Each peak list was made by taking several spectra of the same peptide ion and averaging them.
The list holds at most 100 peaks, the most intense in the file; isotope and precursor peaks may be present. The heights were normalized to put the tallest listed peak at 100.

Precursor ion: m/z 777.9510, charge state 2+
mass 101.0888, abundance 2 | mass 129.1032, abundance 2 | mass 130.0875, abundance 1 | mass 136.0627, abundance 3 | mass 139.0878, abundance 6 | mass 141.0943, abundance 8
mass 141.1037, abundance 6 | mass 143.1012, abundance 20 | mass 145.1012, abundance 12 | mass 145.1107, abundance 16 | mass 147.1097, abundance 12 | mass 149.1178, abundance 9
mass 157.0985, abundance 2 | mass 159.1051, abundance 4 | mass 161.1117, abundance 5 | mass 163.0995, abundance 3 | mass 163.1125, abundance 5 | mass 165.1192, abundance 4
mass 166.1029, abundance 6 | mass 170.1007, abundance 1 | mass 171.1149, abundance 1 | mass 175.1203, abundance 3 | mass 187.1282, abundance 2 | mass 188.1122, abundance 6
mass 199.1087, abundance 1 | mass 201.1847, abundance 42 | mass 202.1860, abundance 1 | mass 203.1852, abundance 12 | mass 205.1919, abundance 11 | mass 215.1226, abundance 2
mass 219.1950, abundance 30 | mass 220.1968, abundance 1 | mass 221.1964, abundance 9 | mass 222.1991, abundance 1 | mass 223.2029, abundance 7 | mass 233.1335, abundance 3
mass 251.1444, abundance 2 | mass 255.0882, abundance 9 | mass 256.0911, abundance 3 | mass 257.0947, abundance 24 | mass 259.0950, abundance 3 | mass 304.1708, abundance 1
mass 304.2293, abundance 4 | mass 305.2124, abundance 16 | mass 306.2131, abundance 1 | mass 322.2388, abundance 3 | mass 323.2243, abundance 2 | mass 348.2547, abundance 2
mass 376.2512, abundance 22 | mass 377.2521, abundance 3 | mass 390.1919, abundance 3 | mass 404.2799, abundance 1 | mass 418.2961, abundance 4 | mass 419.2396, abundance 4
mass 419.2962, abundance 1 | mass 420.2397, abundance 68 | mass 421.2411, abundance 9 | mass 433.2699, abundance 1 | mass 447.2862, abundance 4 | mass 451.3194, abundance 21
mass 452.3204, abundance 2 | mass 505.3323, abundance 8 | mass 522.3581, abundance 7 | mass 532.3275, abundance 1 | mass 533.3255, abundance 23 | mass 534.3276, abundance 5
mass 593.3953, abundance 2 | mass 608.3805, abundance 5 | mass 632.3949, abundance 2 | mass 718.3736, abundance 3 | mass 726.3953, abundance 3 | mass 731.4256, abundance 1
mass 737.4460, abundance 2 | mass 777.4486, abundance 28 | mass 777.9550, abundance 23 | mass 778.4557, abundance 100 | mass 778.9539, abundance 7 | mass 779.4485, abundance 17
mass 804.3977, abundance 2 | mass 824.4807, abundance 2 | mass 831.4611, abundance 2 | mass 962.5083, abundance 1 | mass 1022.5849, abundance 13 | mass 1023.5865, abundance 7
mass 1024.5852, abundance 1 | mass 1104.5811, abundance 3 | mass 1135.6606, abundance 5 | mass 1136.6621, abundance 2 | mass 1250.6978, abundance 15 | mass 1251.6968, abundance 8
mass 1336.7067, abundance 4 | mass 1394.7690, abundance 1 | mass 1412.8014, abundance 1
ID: (itraq8)-DLPTSGSAAK(itraq8) (99%)
Theoretical neutral mass: 1553.8874 Da; Intensity explained: 29%; Backbone bonds with an ion: 7 of 9; Taxon: Escherichia coli
Marked peaks: 305.21: intact tag | 306.21: intact tag M+1 | 420.24: b1 | 421.24: b1 M+1 | 451.32: y1 | 452.32: y1 M+1 | 505.33: a2 | 522.36: y2 | 533.33: b2 | 534.33: b2 M+1 | 593.40: y3 | 731.43: b4 | 737.45: y5 | 777.96: prec(2+) | 824.48: y6 | 962.51: b7 | 1022.58: y8 | 1023.59: y8 M+1 | 1024.59: y8 M+2 | 1104.58: b9 | 1135.66: y9 | 1136.66: y9 M+1

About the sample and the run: Biological source: Escherichia coli. Dissociation method: HCD.